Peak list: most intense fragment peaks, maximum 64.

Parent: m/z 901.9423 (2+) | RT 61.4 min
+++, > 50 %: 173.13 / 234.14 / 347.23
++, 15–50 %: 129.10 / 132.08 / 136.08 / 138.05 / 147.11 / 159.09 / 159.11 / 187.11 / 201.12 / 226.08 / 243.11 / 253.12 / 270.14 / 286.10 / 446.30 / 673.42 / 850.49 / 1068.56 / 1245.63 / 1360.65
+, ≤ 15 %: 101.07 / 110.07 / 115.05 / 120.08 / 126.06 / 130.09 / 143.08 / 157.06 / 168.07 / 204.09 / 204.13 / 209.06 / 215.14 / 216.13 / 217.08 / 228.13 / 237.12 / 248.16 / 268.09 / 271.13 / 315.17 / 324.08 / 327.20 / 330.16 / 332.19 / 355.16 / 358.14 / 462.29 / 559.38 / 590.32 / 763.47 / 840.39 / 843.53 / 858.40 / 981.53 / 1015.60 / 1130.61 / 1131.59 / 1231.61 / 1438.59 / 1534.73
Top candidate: TVNQDDDDGGINLVLSK (confident, 99%)
Modifications: none | Monoisotopic mass: 1801.8694 Da | Mass error: +0.4 ppm | Source protein: ATP-dependent RNA helicase (cg5800, Q9VX34) | Organism: Drosophila melanogaster | Neutral mass: 1801.870 Da | Residues the ladder does not order: T1-V2, D7-G9, G10-I11
Fragment annotation:
147.11 → y1
234.14 → y2
347.23 → y3
446.30 → y4
559.38 → y5
673.42 → y6
843.53 → y8
1130.61 → y11
1245.63 → y12
1360.65 → y13
201.12 → b2
315.17 → b3
129.10 → y1-H2O
130.09 → y1-NH3
216.13 → y2-H2O
173.13 → a2
115.05 → GG internal
228.13 → IN internal
243.11 → NQ internal
327.20 → NLV internal
358.14 → NQD internal
101.07 → imm. Q

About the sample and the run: This one is from Drosophila melanogaster. Digestion was done with trypsin. Instrument used: Q Exactive. Fragmentation used: HCD.